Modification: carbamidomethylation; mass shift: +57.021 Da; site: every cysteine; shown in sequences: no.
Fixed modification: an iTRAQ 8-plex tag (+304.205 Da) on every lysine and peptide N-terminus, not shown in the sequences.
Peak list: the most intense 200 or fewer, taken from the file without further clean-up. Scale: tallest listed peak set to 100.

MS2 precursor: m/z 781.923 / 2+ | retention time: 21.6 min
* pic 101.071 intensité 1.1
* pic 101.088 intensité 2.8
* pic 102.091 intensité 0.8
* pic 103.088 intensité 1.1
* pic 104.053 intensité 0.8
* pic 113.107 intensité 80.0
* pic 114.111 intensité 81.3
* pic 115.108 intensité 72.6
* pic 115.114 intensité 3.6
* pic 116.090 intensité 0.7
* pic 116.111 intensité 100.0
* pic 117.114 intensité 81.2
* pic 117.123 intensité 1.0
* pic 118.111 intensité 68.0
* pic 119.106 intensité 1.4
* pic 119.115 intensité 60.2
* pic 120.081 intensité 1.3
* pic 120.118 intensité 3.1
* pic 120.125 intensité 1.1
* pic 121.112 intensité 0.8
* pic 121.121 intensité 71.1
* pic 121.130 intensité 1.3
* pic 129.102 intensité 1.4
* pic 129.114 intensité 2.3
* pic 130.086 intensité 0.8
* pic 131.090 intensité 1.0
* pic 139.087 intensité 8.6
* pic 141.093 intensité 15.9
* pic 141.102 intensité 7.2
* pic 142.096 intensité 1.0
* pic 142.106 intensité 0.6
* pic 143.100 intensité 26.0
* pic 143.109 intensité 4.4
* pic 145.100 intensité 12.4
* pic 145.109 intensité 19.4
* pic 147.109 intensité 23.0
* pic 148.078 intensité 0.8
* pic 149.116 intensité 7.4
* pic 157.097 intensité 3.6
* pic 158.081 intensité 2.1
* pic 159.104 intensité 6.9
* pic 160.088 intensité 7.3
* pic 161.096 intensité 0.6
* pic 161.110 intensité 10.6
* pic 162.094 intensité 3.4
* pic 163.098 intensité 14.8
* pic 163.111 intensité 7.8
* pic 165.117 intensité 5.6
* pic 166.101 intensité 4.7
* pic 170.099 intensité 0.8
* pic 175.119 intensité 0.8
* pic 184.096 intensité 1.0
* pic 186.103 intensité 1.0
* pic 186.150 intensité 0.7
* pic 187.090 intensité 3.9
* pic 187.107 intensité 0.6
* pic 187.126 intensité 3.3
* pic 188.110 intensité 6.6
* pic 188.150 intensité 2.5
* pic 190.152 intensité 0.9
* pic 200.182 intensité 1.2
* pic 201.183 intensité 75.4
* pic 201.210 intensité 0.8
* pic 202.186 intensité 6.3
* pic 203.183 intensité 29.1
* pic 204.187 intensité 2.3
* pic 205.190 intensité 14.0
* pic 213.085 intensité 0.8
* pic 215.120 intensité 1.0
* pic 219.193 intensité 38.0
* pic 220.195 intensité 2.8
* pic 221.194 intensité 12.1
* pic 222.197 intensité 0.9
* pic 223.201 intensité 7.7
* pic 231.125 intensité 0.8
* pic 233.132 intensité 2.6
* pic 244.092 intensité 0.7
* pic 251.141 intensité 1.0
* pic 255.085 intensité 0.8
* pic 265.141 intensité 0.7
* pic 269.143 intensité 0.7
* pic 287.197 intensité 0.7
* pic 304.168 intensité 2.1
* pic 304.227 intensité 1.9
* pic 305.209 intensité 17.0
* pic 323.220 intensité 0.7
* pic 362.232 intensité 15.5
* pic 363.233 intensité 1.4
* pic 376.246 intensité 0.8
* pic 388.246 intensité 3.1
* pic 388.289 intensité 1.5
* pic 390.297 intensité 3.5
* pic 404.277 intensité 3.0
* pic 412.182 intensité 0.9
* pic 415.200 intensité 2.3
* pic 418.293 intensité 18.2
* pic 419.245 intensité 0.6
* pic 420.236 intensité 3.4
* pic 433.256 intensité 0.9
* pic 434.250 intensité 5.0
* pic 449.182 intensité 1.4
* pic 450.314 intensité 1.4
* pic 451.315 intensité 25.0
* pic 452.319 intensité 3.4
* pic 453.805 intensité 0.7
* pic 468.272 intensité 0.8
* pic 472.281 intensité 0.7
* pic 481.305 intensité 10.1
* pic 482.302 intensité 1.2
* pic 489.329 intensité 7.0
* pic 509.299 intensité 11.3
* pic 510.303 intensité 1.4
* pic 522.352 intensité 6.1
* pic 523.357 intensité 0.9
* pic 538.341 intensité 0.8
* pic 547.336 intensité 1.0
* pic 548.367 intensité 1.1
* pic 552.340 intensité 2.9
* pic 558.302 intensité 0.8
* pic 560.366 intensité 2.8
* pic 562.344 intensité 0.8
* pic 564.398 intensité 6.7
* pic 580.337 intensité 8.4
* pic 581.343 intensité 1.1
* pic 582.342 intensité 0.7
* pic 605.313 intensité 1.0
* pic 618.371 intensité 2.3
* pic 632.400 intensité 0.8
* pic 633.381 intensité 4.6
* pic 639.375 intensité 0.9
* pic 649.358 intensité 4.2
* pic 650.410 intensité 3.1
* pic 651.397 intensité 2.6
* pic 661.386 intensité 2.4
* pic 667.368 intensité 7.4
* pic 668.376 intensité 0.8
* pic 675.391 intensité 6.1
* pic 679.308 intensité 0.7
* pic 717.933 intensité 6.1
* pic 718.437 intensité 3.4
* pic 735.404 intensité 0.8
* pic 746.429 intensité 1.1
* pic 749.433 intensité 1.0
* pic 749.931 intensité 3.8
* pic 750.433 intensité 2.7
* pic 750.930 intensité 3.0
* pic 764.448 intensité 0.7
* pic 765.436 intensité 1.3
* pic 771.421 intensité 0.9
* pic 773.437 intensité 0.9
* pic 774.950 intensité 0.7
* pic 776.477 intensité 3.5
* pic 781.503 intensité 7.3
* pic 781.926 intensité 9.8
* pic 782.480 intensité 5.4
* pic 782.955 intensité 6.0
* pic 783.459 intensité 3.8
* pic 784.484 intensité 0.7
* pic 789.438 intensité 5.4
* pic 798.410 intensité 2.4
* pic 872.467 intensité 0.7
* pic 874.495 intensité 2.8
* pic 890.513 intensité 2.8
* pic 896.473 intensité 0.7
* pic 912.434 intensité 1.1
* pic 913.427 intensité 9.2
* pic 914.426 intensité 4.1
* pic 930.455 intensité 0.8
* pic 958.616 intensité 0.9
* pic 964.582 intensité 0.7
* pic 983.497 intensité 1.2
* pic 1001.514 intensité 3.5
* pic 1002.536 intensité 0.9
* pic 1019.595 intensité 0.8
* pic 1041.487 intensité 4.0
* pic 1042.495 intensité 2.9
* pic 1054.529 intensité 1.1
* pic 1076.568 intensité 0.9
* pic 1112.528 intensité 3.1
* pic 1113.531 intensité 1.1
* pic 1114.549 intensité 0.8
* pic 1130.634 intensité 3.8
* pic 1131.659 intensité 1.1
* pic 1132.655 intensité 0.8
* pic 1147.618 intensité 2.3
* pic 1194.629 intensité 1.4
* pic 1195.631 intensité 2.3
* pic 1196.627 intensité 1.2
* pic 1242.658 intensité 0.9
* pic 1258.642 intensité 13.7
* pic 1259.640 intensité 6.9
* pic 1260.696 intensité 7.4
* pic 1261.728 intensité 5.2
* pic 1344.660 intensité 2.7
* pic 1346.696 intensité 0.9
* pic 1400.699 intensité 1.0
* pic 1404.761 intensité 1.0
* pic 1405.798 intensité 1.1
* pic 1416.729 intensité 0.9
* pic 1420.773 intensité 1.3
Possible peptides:
1. GFASMDQAK (99%)
Molecular formula: C54[13C]14H111N17[15N]2O20S | Bond coverage: 8 of 8 | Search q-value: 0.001 | From protein: Stress-induced bacterial acidophilic repeat motif family protein (MAE_44440, B0JTG3) | Observed mass: 1561.831 Da
Fragment ions: 101.071: immonium Q; 104.053: immonium M; 113.107: reporter ion; 114.111: reporter ion; 115.108: reporter ion; 115.114: reporter ion; 116.111: reporter ion; 117.114: reporter ion; 118.111: reporter ion; 119.106: reporter ion; 119.115: reporter ion; 120.118: reporter ion; 121.112: reporter ion; 121.121: reporter ion; 305.209: whole tag; 362.232: b1; 363.233: b1 isotope; 451.315: y1; 452.319: y1 isotope; 481.305: a2; 509.299: b2; 510.303: b2 isotope; 522.352: y2; 523.357: y2 isotope; 552.340: a3; 580.337: b3; 581.343: b3 isotope; 582.342: b3 2nd isotope; 632.400: y3-H2O; 633.381: y3-NH3; 639.375: a4; 649.358: b4-H2O; 650.410: y3; 667.368: b4; 668.376: b4 isotope; 765.436: y4; 781.926: prec++; 798.410: b5; 896.473: y5; 913.427: b6; 914.426: b6 isotope; 1041.487: b7; 1042.495: b7 isotope; 1112.528: b8; 1113.531: b8 isotope

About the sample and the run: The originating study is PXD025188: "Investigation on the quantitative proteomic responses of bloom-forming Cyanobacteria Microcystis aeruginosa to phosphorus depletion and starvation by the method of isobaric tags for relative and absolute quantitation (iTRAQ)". Derived from Microcystis aeruginosa. Sample details: strain: FACHB-905; material: cells; medium: BG-11 with varied phosphorus; time: 7 days; mixed conditions: phosphorus 5.4 mg/L (2 replicates), 0.054 mg/L (3 replicates), 0 mg/L (3 replicates); fraction: SCX fraction 7. The enzyme used for digestion was trypsin. Acquisition details: instrument Q Exactive HF, fragmentation HCD.